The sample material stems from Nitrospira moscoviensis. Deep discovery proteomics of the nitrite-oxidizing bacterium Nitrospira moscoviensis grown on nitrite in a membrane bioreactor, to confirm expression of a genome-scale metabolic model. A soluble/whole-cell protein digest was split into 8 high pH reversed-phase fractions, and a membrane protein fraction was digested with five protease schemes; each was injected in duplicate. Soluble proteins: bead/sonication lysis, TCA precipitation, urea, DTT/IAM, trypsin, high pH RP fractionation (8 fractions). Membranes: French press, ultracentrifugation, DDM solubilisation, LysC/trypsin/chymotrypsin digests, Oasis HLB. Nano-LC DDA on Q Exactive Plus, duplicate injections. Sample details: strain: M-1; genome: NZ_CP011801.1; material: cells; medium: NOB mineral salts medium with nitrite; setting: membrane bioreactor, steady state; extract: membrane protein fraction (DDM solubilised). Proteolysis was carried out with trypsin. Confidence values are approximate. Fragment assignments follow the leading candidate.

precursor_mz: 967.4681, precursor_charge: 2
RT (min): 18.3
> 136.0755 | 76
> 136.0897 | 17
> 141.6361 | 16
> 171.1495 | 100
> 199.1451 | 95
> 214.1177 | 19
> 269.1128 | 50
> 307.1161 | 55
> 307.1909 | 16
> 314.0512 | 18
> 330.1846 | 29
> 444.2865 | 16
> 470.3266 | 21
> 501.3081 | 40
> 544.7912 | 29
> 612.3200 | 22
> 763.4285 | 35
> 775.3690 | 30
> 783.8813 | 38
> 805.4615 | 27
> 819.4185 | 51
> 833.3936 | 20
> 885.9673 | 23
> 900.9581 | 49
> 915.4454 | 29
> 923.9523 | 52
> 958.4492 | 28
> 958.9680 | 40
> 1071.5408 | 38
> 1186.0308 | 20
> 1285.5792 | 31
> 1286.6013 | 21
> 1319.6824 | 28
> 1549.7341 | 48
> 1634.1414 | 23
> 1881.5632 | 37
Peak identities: y2 +YS = 269.1128, y11 = 1285.5792, b2 +VV = 199.1451, b3 +M = 330.1846, b6 +YRR = 805.4615, b9 2+ +PGE = 544.7912, b13 2+ = 783.8813, b9-NH3 = 1071.5408, b13-NH3 = 1549.7341, b13-NH3 2+ = 775.3690, a2 = 171.1495, parent-H2O 2+ = 958.4492, parent-NH3 2+ = 958.9680, int(NV) = 214.1177, imm Y = 136.0755
Best match: VVMYRRPGEYSNNVYS, 90%
Theoretical neutral mass: 1932.9152 Da
Error: +3.3 ppm
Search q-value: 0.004
Protein match: Putative Signal peptide peptidase SppA (NITMOv2_3323, A0A0K2GFI8)
Residues: 269-284
Protein's organism: Nitrospira moscoviensis
Cleavage: one end was not made by the enzyme
Order taken from the database: Y4-R5, P7-E9, Y10-N13, Y15-S16